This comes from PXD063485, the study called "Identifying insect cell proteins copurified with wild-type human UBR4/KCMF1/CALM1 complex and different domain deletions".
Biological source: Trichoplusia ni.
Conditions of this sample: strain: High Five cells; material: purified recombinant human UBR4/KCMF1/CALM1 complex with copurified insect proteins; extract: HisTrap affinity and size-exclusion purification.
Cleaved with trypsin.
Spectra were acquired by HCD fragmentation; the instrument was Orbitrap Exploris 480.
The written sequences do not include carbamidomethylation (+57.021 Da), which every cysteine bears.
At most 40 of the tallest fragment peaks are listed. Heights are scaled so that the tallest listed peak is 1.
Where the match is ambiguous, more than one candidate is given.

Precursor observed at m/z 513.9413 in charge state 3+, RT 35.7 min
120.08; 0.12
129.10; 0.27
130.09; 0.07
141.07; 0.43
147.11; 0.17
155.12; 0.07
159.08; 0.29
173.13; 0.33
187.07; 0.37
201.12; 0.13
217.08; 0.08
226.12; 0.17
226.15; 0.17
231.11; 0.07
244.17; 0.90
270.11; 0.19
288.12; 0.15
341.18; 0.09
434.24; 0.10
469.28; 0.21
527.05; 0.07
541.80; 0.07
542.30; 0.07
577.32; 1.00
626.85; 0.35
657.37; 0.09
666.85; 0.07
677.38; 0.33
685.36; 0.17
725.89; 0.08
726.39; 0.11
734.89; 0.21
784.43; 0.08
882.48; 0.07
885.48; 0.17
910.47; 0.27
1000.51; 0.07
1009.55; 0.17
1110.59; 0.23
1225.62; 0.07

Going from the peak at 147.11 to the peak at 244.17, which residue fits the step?
For a gap of 97.06, the match is proline (P), with residue mass 97.05.

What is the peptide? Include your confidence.
ADTVALRDTQPQPK (99%)

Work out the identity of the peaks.
129.10	y1-H2O
130.09	y1-NH3
147.11	y1
159.08	a2
173.13	int(TV-CO)
187.07	b2
201.12	int(TV)
217.08	int(DT)
226.12	int(QP)
226.15	y2-H2O
244.17	y2
270.11	b3-H2O
288.12	b3
341.18	y6-NH3++
469.28	y4
541.80	y9++
542.30	y9++ isotope
577.32	y10++
626.85	y11++
677.38	y12++
725.89	y13-H2O++
726.39	y13-H2O++ isotope
734.89	y13++

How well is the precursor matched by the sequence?
Calculation gives m/z 513.9424, hence an error of -2.1 ppm.

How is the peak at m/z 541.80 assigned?
The m/z 541.80 peak is y9++, meaning the last 9 residues (LRDTQPQPK), charge 2+.

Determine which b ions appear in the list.
b2 and b3.

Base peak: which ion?
The peak at m/z 577.32 is assigned to y10++, which represents the last 10 residues (ALRDTQPQPK), charge 2+.